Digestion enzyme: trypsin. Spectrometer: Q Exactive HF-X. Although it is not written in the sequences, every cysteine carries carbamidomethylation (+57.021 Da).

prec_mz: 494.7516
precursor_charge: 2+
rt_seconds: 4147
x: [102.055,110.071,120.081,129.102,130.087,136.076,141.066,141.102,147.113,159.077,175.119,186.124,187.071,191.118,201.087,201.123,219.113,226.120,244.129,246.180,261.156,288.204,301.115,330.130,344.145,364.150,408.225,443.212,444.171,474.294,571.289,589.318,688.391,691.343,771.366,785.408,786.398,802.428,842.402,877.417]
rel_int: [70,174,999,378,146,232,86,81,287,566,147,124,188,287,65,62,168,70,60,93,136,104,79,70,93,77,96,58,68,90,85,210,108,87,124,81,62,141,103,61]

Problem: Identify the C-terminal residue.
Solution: Lysine, i.e. K.

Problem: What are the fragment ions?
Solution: y1-18 (129.102), y1-17 (130.087), y1 (147.113), a2 (159.077), b2 (187.071), y2 (246.180), b3 (301.115), int VDD (330.130), int DDL (344.145), int VDDL (443.212), int NVDD (444.171), y4 (474.294), y5 (589.318), y6 (688.391), y7-17 (785.408), y7 (802.428), b8 (842.402)

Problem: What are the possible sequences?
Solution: DANVDDLVK (99%)

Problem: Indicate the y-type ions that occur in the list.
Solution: y1, y2, y4, y5, y6 and y7.

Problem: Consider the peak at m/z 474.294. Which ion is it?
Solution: The annotation at m/z 474.294 is y4, which stands for the last 4 residues (DLVK), charge 1+.